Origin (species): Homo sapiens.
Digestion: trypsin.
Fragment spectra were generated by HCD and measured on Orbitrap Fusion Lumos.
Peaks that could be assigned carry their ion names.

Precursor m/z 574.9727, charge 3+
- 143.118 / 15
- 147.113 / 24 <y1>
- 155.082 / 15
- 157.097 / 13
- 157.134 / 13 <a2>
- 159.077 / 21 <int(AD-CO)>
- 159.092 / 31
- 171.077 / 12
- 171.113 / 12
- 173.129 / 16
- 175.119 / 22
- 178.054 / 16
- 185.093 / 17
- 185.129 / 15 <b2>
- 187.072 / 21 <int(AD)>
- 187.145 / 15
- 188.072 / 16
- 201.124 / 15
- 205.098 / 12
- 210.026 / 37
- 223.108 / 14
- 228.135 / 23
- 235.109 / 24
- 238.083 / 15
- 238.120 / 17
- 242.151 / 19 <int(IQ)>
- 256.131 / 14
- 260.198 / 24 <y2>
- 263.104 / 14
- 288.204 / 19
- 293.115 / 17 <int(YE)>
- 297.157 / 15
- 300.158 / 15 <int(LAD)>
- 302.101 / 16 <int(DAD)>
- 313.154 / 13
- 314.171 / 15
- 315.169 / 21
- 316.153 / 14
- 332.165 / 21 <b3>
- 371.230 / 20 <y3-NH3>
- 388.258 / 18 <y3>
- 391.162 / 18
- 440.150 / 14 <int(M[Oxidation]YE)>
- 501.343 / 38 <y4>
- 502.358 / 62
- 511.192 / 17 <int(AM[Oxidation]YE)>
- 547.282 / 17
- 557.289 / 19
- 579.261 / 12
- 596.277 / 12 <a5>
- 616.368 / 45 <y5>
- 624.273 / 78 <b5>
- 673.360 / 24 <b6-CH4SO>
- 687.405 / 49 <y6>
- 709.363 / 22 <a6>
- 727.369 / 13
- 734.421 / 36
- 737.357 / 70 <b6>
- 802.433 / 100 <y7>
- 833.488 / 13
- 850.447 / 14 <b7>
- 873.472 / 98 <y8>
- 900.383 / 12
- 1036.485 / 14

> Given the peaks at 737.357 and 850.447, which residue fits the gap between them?
Observed difference: 113.090. Matching residue: leucine or isoleucine (L/I). Residue mass: 113.084.

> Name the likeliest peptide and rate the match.
IAM[Oxidation]YELLADADIQLK, probability 99%

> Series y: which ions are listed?
y1, y2, y3, y4, y5, y6, y7 and y8.